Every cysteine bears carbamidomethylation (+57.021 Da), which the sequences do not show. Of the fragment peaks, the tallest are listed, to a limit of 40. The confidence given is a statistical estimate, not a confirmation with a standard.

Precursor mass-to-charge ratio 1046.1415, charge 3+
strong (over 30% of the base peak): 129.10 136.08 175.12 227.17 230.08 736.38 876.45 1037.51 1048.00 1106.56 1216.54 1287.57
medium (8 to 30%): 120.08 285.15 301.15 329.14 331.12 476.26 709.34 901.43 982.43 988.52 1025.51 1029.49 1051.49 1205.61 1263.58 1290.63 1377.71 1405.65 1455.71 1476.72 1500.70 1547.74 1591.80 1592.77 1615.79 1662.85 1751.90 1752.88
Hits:
* DGGVSSGAYGNAEGIMGLNVAPHTGDFGACVR (fairly confident, 90%)
Elemental formula: C131H202N40O46S2
Monoisotopic mass: 3135.4138 Da
Bond coverage: 9 of 31
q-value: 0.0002
Observed mass: 3135.403 Da
Order taken from the database: D1-G3, S5-I15, M16-L18, N19-V20, P22-H23, T24-D26, F27-V31
Ion assignments: 175.12 (y1); 709.34 (y6); 982.43 (y9); 1216.54 (y11); 1287.57 (y12); 1500.70 (y14); 901.43 (y17^2+); 230.08 (b3); 329.14 (b4); 301.15 (a4); 285.15 (internal-GLN); 120.08 (imm(F)); 136.08 (imm(Y))

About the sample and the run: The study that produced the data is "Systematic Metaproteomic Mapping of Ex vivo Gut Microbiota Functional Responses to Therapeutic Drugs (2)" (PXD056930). Ex vivo fecal microbiota cultured with drugs; proteins trypsin-digested; label-free nanoLC-MS/MS on C18 tip column, 1 h gradient, Orbitrap Exploris 480, DDA top-15 HCD. Recorded for this sample: organism: human gut metagenome; material: feces (ex vivo cultured gut microbiota). The proteins had been digested by trypsin. Recorded with HCD fragmentation (instrument: Orbitrap Exploris 480).